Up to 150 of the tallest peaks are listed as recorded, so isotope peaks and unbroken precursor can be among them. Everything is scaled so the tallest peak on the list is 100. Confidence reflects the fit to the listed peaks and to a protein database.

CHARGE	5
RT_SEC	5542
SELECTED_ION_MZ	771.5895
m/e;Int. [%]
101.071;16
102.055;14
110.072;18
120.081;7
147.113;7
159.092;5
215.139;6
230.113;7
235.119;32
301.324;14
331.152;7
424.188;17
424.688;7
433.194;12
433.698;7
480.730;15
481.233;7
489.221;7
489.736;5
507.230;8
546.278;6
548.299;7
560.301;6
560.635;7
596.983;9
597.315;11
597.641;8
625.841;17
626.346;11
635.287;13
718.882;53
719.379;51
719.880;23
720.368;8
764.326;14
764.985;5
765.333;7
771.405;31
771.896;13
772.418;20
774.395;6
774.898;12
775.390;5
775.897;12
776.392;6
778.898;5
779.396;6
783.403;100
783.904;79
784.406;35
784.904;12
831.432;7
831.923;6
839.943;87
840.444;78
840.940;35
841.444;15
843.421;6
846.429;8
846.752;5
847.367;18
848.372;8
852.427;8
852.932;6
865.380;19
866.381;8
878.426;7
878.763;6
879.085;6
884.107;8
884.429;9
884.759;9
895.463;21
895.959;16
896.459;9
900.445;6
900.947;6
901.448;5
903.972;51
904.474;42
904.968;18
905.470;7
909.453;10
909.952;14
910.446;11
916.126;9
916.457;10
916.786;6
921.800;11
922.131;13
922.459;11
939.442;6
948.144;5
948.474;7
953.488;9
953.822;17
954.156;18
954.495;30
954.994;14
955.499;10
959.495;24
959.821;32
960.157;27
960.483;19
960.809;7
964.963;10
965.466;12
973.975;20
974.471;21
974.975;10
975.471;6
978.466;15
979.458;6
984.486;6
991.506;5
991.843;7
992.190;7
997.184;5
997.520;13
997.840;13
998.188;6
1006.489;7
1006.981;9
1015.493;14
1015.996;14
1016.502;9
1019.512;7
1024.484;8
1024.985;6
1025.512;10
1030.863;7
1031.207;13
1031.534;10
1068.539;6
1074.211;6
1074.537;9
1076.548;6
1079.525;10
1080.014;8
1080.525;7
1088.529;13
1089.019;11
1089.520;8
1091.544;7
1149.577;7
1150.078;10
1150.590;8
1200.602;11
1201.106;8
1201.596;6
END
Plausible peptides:
* HPNGTQETILLNHTFNETQIEWFRAGSALNRMK (secure)
Modifications: none
Calculated mass: 3852.9118 Da
Precursor error: -0.2 ppm
Cleavages seen: 19 of 32
From protein: Aconitate hydratase, mitochondrial (Aco2, Q99KI0)
Measured neutral mass: 3852.911 Da
Stretches of unproven order: H1-P2, N3-T5, N12-T14, F23-L29, N30-M32
Peaks accounted for: 147.113: y1; 548.299: y4; 625.841: y11^2+; 718.882: y12^2+; 783.403: y13^2+; 839.943: y14^2+; 560.301: y14^3+; 903.972: y15^2+; 1149.577: y19^2+; 884.107: y22^3+; 921.800: y23^3+; 959.495: y24^3+; 997.184: y25^3+; 1030.863: y26^3+; 235.119: b2; 507.230: b5; 635.287: b6; 764.326: b7; 865.380: b8; 433.194: b8^2+; 978.466: b9; 489.736: b9^2+; 1091.544: b10; 546.278: b10^2+; 778.898: b14^2+; 852.427: b15^2+; 909.453: b16^2+; 973.975: b17^2+; 1024.484: b18^2+; 1088.529: b19^2+; 774.395: y13-H2O^2+; 774.898: y13-NH3^2+; 831.432: y14-NH3^2+; 895.463: y15-NH3^2+; 331.152: b3-H2O; 489.221: b5-H2O; 847.367: b8-H2O; 424.188: b8-H2O^2+; 480.730: b9-H2O^2+; 843.421: b15-H2O^2+; 900.445: b16-H2O^2+; 964.963: b17-H2O^2+; 1015.493: b18-H2O^2+; 1079.525: b19-H2O^2+; 1200.602: b21-H2O^2+; 215.139: int(TI); 230.113: int(TQ); 101.071: imm(Q); 102.055: imm(E); 110.072: imm(H); 120.081: imm(F); 159.092: imm(W); 424.688: b8-H2O^2+ iso1; 433.698: b8^2+ iso1; 481.233: b9-H2O^2+ iso1; 560.635: y14^3+ iso1; 626.346: y11^2+ iso1; 719.379: y12^2+ iso1; 719.880: y12^2+ iso2; 765.333: b7 iso1; 779.396: b14^2+ iso1; 783.904: y13^2+ iso1; 784.406: y13^2+ iso2; 784.904: y13^2+ iso3; 840.444: y14^2+ iso1; 840.940: y14^2+ iso2; 841.444: y14^2+ iso3; 848.372: b8-H2O iso1; 852.932: b15^2+ iso1; 866.381: b8 iso1; 895.959: y15-NH3^2+ iso1; 896.459: y15-NH3^2+ iso2; 900.947: b16-H2O^2+ iso1; 901.448: b16-H2O^2+ iso2; 904.474: y15^2+ iso1; 904.968: y15^2+ iso2; 905.470: y15^2+ iso3; 909.952: b16^2+ iso1; 910.446: b16^2+ iso2; 922.131: y23^3+ iso1; 922.459: y23^3+ iso2; 959.821: y24^3+ iso1; 960.157: y24^3+ iso2; 965.466: b17-H2O^2+ iso1; 974.471: b17^2+ iso1; 974.975: b17^2+ iso2; 975.471: b17^2+ iso3; 997.520: y25^3+ iso1; 1015.996: b18-H2O^2+ iso1; 1016.502: b18-H2O^2+ iso2; 1024.985: b18^2+ iso1; 1150.078: y19^2+ iso1; 1201.106: b21-H2O^2+ iso1

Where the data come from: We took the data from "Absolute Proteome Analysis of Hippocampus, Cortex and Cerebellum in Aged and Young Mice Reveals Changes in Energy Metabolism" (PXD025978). The sample originates from Mus musculus. Conditions of this sample: strain: C57BL/10J; extract: SDS lysate, MED FASP LysC and trypsin digest. The protein sample was treated with trypsin for digestion. Mass spectrometer: Q Exactive HF. Fragmentation method: HCD.